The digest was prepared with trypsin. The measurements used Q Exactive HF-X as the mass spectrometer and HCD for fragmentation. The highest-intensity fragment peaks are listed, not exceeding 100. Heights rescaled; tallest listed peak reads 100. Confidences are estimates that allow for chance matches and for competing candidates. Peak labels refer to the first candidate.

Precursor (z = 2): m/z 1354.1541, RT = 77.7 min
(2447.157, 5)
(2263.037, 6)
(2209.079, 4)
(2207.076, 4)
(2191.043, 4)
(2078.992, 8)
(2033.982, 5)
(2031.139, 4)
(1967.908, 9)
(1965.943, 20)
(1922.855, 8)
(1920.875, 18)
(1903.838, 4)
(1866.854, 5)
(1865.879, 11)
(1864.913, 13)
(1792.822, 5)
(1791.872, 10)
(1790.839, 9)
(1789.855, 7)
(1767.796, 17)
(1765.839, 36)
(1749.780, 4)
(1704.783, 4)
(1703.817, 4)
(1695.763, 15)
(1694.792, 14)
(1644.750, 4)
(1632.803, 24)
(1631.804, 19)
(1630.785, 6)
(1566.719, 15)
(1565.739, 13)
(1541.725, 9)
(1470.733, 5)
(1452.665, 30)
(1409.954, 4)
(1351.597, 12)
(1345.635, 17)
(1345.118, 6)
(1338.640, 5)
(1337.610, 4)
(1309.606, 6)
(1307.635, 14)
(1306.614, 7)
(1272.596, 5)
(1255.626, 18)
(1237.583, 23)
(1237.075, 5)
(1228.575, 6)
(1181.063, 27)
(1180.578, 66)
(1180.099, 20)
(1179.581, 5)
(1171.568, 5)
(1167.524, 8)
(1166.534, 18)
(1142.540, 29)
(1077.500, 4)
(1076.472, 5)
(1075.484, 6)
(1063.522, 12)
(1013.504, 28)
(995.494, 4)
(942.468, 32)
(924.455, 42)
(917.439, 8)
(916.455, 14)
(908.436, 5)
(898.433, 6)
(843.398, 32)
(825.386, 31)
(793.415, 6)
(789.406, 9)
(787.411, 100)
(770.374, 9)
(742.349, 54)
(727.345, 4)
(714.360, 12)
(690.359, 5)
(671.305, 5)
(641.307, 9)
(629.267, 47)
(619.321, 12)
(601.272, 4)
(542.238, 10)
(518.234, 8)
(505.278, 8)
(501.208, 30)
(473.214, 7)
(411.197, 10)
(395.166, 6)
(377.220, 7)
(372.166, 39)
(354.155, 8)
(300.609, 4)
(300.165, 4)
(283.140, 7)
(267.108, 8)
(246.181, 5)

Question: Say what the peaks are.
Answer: 787.411 y7 | 742.349 b6 | 629.267 b5 | 924.455 b8-H2O | 372.166 b3 | 1765.839 y16 | 942.468 b8 | 843.398 b7 | 825.386 b7-H2O | 1452.665 y13 | 501.208 b4 | 1142.540 b10 | 1013.504 b9 | 1237.583 y11 | 1965.943 y18 | 1255.626 b11 | 1920.875 b17 | 1166.534 y10 | 1345.635 precursor-NH3++ | 916.455 y8 | 1694.792 y15 | 1565.739 y14 | 1864.913 y17 | 1351.597 y12 | 619.321 y5 | 714.360 a6 | 1063.522 y9 | 542.238 internal PANQM | 411.197 internal PANQ | 770.374 y7-NH3 | 641.307 internal PANQMV | 505.278 y4 | 267.108 internal HE | 354.155 b3-H2O | 473.214 a4 | 377.220 y3 | 283.140 internal PAN | 395.166 internal HEQ | 1228.575 y22-NH3++ | 898.433 y8-H2O | 1309.606 y23-H2O++ | 1470.733 b13 | 690.359 y6 | 1272.596 b23-NH3++ | 246.181 y2 | 995.494 b9-H2O | 601.272 a5 | 1644.750 b15 | 727.345 b13-NH3++ | 2207.076 y20 | 1903.838 b17-NH3

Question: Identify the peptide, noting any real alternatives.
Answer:
  AYHEQLTVAEITNACFEPANQMVK (0.90)